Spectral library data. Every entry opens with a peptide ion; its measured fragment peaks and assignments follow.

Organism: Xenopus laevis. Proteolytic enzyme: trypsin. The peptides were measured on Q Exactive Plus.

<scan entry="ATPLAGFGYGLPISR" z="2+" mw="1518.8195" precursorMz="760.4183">
<mz>110.072 115.087 120.081 127.087 129.102 130.065 136.075 145.097 147.113 155.081 159.091 173.092 175.118 183.149 185.128 201.123 211.144 228.171 229.117 252.133 262.150 270.144 282.180 339.203 353.216 355.234 356.228 383.228 436.253 454.268 455.260 458.275 472.289 486.274 493.272 585.371 603.791 612.796 630.317 642.392 665.363 674.376 714.406 805.458 806.449 862.477 958.495 1009.543 1066.569 1137.606 1250.668 1347.728</mz>
<rel_int>5 3 12 3 5 3 19 10 5 3 11 9 9 81 3 3 55 3 5 16 9 3 36 15 3 3 3 5 12 4 3 13 46 3 3 5 4 3 3 31 3 29 3 19 4 72 4 27 96 100 15 11</rel_int>
<annotation>"" "" "immonium F" "" "" "" "immonium Y" "a2" "" "b2-H2O" "" "b2" "y1" "internal PL-CO" "internal LA" "internal IS" "internal PL" "" "" "b3-H2O" "y2" "b3" "internal PLA" "internal PLAG" "" "a4" "" "b4" "b5-H2O" "b5" "y4-NH3" "" "y4" "internal PLAGF" "b6-H2O" "y5" "" "" "" "y6" "y13-H2O++" "y13++" "" "y7" "" "y8" "" "y9" "y10" "y11" "" "y13"</annotation>
</scan>
Match probability: 99%

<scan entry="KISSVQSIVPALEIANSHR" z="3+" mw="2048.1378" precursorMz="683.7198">
<mz>141.102 169.097 282.181 355.072 356.701 359.028 408.809 411.221 429.091 487.781 513.255 554.300 584.290 697.371 712.399 730.413 825.476 826.415 843.494 925.559 939.500 942.561 1010.532 1107.593 1110.658 1206.673</mz>
<rel_int>12 30 14 9 8 10 9 15 10 76 24 31 64 49 25 38 8 30 25 8 26 41 26 100 12 10</rel_int>
<annotation>"internal PA-CO" "internal PA" "internal PAL" "" "b7-H2O++" "" "" "internal PALE" "" "" "y4" "y10++" "y5" "y6" "b7-H2O" "b7" "b8-H2O" "y7" "b8" "" "y8" "b9" "y9" "y10" "b11" "y11"</annotation>
</scan>
Match probability: 99%